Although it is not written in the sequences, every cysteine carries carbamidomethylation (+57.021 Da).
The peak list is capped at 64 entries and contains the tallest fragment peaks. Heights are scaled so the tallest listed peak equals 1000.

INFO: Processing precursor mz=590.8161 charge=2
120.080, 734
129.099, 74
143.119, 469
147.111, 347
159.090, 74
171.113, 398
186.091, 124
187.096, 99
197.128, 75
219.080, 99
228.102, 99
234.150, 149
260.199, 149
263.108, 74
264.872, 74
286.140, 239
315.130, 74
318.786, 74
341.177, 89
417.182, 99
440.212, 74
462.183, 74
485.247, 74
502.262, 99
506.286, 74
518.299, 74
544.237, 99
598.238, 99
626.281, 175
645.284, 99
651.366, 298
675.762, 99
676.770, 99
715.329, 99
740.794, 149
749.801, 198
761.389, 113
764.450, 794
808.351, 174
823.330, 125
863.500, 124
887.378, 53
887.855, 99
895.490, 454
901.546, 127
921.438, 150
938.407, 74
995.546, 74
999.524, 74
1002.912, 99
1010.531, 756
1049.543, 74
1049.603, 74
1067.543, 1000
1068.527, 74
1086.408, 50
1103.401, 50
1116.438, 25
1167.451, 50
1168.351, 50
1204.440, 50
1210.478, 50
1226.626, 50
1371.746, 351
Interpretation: LGDMLDYILK
Est. probability: 99%
Modifications: none
Precursor mass error: -2.8 ppm
Explained intensity: 51%
Species: Actinidia chinensis
Neutral mass: 1179.618 Da
Matched peaks: a2 (143.119) | y1 (147.111) | b2 (171.113) | y2 (260.199) | b3 (286.140) | b4 (417.182) | b6 (645.284) | y5 (651.366) | y6 (764.450) | b7 (808.351) | y7 (895.490) | b8 (921.438) | y8 (1010.531) | y9-H2O (1049.543) | y9 (1067.543)

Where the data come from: Sample origin: Actinidia chinensis. Experimental condition: material: extracellular vesicles from pollen; treatment: germinated pollen; medium: germination medium (10% sucrose, boric acid, calcium nitrate). The proteins underwent trypsin digestion. The peptides were measured on TripleTOF 6600.